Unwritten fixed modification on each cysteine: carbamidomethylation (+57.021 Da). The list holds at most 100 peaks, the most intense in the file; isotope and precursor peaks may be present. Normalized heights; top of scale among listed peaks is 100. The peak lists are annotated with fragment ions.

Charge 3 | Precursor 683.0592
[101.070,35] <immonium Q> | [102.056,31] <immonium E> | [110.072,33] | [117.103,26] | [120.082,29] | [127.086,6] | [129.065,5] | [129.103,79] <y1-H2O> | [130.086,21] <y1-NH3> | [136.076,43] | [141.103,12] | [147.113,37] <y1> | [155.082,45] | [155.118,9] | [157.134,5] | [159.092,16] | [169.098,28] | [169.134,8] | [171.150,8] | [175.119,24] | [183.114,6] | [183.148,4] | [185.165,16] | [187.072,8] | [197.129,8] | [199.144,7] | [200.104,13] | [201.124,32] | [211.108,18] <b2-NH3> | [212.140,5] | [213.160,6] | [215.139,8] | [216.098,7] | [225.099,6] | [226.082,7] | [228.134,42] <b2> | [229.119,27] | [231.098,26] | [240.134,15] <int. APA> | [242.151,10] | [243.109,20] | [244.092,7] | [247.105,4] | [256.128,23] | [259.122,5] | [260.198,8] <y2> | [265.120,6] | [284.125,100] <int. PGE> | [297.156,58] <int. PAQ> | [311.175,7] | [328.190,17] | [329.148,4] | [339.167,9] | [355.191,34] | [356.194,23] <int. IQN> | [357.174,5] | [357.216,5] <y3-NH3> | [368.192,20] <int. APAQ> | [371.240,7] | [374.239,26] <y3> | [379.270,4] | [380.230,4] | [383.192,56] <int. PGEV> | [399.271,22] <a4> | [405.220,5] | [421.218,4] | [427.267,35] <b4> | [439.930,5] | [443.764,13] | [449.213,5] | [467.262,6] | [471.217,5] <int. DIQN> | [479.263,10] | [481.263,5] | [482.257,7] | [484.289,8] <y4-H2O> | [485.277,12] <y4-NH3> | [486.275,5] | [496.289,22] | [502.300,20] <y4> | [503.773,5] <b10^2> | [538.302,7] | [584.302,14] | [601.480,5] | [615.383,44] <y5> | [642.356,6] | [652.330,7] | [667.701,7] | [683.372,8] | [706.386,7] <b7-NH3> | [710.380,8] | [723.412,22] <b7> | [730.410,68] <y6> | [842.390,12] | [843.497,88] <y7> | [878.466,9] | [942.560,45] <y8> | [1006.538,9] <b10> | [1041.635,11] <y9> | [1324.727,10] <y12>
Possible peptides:
  VQKAPAQPGEVVLDIQNLK (confidence 0.99)
PTMs: none; Elemental formula: C91H155N25O28; Calculated mass: 2046.1473 Da; Precursor error: +4.1 ppm; Matched intensity: 54%; Bonds covered: 12 of 18; Observed mass: 2046.156 Da

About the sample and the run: The sample: material: cell pellet. Proteins were digested with trypsin. Instrument = Q Exactive.